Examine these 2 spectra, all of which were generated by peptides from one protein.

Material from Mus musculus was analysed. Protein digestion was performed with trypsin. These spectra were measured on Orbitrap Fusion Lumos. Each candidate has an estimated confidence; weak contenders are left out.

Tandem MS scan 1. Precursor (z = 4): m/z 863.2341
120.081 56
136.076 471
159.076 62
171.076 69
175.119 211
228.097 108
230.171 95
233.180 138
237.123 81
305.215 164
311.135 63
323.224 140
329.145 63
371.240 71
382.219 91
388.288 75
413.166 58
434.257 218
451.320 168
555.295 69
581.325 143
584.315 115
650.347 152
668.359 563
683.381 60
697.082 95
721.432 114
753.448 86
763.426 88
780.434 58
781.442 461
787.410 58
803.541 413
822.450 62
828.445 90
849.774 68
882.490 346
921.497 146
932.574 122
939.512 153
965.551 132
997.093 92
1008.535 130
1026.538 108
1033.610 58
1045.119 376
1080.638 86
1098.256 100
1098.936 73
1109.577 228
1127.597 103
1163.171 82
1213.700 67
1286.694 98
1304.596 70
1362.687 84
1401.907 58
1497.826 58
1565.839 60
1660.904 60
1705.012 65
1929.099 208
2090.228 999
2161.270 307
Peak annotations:
ion	m/z
y1	175.119
y3	371.240
y4	803.541
y13²⁺	1045.119
y13³⁺	697.082
y14²⁺	1080.638
b1	434.257
b2	581.325
b3	668.359
b4	781.442
b5	882.490
b6	939.512
b7	1026.538
b8	1127.597
b3-H2O	650.347
b4-H2O	763.426
b6-H2O	921.497
b7-H2O	1008.535
b8-H2O	1109.577
a4	753.448
internal TG	159.076
internal PEGE	413.166
Imm-F	120.081
Imm-Y	136.076
whole tag	305.215
Assignment: [TMTpro]-EFSITGSTYAPEGEVLK[TMTpro]NDK[TMTpro]PVR (confident)

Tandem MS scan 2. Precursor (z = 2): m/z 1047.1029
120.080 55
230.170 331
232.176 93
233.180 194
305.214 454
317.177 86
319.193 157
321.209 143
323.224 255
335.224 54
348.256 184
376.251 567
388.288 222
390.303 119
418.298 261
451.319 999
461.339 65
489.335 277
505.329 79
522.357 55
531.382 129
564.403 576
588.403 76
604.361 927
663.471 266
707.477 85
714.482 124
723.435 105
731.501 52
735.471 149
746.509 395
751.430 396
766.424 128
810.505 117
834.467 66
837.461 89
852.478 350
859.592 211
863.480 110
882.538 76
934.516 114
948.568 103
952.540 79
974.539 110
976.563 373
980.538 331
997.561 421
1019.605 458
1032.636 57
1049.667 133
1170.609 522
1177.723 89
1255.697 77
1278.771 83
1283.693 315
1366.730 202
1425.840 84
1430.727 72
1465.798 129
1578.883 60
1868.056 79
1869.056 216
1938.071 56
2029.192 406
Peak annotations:
ion	m/z
y1	451.319
y2	564.403
y3	663.471
y4	810.505
b1	376.251
b2	489.335
b3	604.361
b4	751.430
b5	852.478
b6	980.538
b7	1170.609
b8	1283.693
b9	1430.727
y4-CH4SO	746.509
y5-CH4SO	859.592
y6-CH4SO	1049.667
y7-CH4SO	1177.723
y8-CH4SO	1278.771
y9-CH4SO	1425.840
b5-H2O	834.467
b9-CH4SO	1366.730
b10-CH4SO	1465.798
b11-CH4SO	1578.883
a1	348.256
a2	461.339
a4	723.435
a6	952.540
a8	1255.697
Imm-F	120.080
whole tag	305.214
Assignment: [TMTpro]-ALDFTQW[Trp->Kynurenin]LM[Oxidation]VLK[TMTpro] (fairly confident)

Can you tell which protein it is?
Sarcoplasmic/endoplasmic reticulum calcium ATPase 1 (Atp2a1, Q8R429).

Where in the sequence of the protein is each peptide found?
EFSITGSTYAPEGEVLKNDKPVR (381-403), ALDFTQWLMVLK (961-972).

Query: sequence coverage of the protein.
35 of 994 amino acid residues (4%).